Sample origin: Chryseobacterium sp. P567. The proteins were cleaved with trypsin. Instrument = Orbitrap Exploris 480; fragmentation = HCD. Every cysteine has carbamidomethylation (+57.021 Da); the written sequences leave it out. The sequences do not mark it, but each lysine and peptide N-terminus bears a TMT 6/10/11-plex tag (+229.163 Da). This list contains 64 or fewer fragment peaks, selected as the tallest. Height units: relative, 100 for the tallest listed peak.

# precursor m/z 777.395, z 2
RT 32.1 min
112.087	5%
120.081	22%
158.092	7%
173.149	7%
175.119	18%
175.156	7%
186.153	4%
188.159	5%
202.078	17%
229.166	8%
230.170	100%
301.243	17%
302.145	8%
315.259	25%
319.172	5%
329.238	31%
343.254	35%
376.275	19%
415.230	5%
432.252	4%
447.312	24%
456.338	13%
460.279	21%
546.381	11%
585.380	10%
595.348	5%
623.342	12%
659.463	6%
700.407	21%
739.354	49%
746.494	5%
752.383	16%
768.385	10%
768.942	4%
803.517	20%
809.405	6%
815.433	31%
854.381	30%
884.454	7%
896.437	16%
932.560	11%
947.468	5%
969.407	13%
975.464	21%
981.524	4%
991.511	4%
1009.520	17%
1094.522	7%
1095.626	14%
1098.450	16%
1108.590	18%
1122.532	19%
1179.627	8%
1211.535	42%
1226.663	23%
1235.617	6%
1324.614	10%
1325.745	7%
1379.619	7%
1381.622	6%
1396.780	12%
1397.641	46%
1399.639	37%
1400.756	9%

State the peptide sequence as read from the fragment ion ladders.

The 2+ precursor at m/z 777.395 corresponds to a neutral mass of 1552.775 Da.

From the C-terminus, the y series, with water plus one proton (19.018) as its origin:
y1 175.119: +156.101 = R
y3 319.172: +144.053 = a gap, perhaps G + S
y4 432.252: +113.080 = L/I
y6 739.354: +307.102 = a gap, perhaps C(+57.02) + F
y7 854.381: +115.027 = D
y8 969.407: +115.026 = D
y9 1098.450: +129.043 = E
y10 1211.535: +113.085 = L/I
The whole peptide (MH+) lies 342.25 above the last y ion, matching L/I with the terminal +229.16

b ions in order from the N-terminus, measured from a proton (1.007):
b1 343.254: +342.247 = L/I with the terminal +229.16
b2 456.338: +113.084 = L/I
b3 585.380: +129.042 = E
b4 700.407: +115.027 = D
b5 815.433: +115.026 = D
b6 975.464: +160.031 = C(+57.02)
b7 1122.532: +147.068 = F
b8 1235.617: +113.085 = L/I
What is left from the last b ion to MH+ less water: 300.16 = a gap, not read here

These steps get as far as LLEDDCFL<gap 144.053>R, leaving the gaps open. L stands for leucine or isoleucine, which have the same mass.

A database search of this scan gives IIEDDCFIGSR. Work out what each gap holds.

144.053: GS, 144.053 by calculation
Peptide mass: 1552.776 Da (calculated).

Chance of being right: 99%
Peak identities: 175.119 [y1], 319.172 [y3], 432.252 [y4], 739.354 [y6], 854.381 [y7], 969.407 [y8], 1098.450 [y9], 1211.535 [y10], 343.254 [b1], 456.338 [b2], 585.380 [b3], 700.407 [b4], 815.433 [b5], 975.464 [b6], 1122.532 [b7], 1235.617 [b8], 158.092 [y1-NH3], 302.145 [y3-NH3], 415.230 [y4-NH3], 315.259 [a1], 947.468 [a6], 768.385 [prec-H2O++], 112.087 [imm(R-NH3)], 120.081 [imm(F)], 230.170 [whole tag]